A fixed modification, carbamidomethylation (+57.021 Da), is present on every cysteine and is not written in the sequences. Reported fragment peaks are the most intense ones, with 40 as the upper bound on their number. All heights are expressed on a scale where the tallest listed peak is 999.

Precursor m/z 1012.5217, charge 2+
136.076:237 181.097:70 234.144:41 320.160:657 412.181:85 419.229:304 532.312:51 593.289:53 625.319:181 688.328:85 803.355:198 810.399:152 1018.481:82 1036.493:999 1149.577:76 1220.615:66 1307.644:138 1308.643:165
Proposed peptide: YK(fo)VLNASAIPEGQYIDSK
Certainty: favoured, 80%
Competing matches: (fo)-YKVLNASAIPEGQYIDSK (outside chance, 5%)
Protein match: Myosin-2 (Myh2, G3UW82) | Location: 729-746 | Taxon: Mus musculus | Measured neutral mass: 2023.029 Da
Peak assignments for the leading candidate:
* 1036.49 = y9
* 320.16 = b2
* 419.23 = b3
* 136.08 = immonium Y
* 625.32 = y5
* 1308.64 = y12 13C
* 810.40 = y7
* 1307.64 = y12
* 412.18 = int. PEGQ
* 688.33 = int. PEGQYI
* 1018.48 = y9-H2O
* 1149.58 = y10
* 1220.62 = y11
* 532.31 = b4
* 234.14 = y2

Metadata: Organism of origin: Mus musculus. Proteins were proteolysed with trypsin. For these measurements the instrument was Q Exactive.